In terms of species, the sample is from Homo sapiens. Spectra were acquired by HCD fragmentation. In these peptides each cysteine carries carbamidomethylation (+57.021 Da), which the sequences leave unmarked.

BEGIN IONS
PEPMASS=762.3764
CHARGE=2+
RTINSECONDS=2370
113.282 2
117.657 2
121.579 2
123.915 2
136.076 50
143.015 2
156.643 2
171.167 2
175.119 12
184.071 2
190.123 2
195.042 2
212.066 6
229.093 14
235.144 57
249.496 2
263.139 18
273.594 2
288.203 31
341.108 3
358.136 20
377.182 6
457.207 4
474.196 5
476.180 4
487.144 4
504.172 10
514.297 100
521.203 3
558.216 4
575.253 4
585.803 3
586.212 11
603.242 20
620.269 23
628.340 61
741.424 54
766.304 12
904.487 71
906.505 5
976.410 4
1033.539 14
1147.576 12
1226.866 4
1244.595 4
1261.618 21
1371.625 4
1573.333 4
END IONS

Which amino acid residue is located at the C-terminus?
Arginine (R)

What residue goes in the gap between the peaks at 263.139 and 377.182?
The observed gap, 114.043, agrees with the residue mass of asparagine (N), 114.043.

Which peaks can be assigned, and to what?
y1 +R 175.12, y2 +L 288.20, y4 +PE 514.30, y5 +N 628.34, y6 +L 741.42, y7 +Y 904.49, y8 +E 1033.54, y9 +N 1147.58, y10 +N 1261.62, b2 +YV 263.14, b3 +N 377.18, b5 +NE 620.27, y10-NH3 1244.60, b4-NH3 474.20, b5-NH3 603.24, b6-NH3 766.30, a2 235.14, internal NN 229.09, internal NNE 358.14, internal VNNE 457.21, imm. Y 136.08

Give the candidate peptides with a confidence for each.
{"YVNNEYLNPELR": "99%"}

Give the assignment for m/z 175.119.
The ion y1 gives the peak at m/z 175.119; it corresponds to the last residue (R), charge 1+.